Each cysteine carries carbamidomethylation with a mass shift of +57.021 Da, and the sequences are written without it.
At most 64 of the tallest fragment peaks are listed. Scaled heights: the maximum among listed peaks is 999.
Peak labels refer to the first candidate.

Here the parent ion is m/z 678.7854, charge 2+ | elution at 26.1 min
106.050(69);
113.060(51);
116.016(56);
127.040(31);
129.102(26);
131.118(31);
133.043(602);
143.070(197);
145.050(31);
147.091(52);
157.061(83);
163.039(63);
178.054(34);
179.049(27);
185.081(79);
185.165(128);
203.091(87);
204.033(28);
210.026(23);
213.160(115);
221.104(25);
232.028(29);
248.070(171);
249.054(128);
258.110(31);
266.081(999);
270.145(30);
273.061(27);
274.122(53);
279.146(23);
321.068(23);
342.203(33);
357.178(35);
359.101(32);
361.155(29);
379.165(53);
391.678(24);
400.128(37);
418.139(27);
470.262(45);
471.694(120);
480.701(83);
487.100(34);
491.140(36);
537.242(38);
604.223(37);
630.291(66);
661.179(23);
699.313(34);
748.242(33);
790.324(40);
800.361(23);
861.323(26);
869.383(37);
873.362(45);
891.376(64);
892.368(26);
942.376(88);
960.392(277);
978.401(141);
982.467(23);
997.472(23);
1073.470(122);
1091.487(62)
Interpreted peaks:
* 106.05 = y1
* 133.04 = imm(C(cam))
* 185.17 = a2
* 213.16 = b2
* 248.07 = y2-H2O
* 258.11 = internal EQ
* 266.08 = y2
* 274.12 = internal IC
* 321.07 = internal CC
* 342.20 = b3
* 357.18 = internal VEQ
* 361.16 = y3-H2O
* 379.17 = y3
* 400.13 = internal EQC-H2O
* 418.14 = internal EQC
* 470.26 = b4
* 630.29 = b5
* 790.32 = b6
* 873.36 = b7-H2O
* 891.38 = b7
* 960.39 = b8-H2O
* 978.40 = b8
* 1073.47 = b9-H2O
* 1091.49 = b9
Putative peptide: IVEQCCTSICS - 99%
Chemical formula: C52H89N15O21S3
Mass error: +3.2 ppm
Explained intensity: 63%
Bond coverage: 9 of 10
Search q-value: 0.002
Source protein: Insulin (INS, P01308)
Residues: 91-101
Observed mass: 1355.556 Da
Order not fixed by the main ion series: I1-V2

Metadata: Sample from Homo sapiens. Human ileum-derived organoids with doxycycline-inducible NEUROG3 were differentiated into enteroendocrine cells to study prohormone processing. CRISPR-Cas9 knockouts of hormone-processing proteases (PCSK1, PCSK2, PCSK1/PCSK2, CPE, CPB1 and others) were compared with parental and wild-type sibling clones by peptidomics of intracellular lysates and stimulated secretomes, in technical triplicates. There was no protease digestion in this experiment. Analysis was carried out on Orbitrap Exploris 480.